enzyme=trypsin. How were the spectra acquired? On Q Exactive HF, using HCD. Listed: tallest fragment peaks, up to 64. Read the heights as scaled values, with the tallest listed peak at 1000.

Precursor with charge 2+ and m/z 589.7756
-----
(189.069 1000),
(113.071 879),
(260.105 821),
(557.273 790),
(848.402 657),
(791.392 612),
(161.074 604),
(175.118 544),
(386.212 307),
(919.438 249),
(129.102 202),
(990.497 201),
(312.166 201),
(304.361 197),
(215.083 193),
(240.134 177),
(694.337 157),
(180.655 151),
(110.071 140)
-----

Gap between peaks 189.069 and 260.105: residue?
A residue mass of 71.037, that of alanine (A), matches the observed gap of 71.036.

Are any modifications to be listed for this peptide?
Nope.

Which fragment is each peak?
y1 (175.12), y3 (386.21), y5 (557.27), y6 (694.34), y7 (791.39), y8 (848.40), y9 (919.44), y10 (990.50), b2 (189.07), b3 (260.11), a2 (161.07), H immonium (110.07)

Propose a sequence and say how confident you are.
GMAAGPHGNPNR [0.99]

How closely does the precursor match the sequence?
The error is -3.8 ppm relative to the theoretical m/z of 589.7778.

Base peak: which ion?
It is b2 at m/z 189.069: the first 2 residues (GM), charge 1+.

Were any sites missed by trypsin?
No, none.

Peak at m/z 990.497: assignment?
m/z 990.497 is labelled y10, which refers to the last 10 residues (AAGPHGNPNR), charge 1+.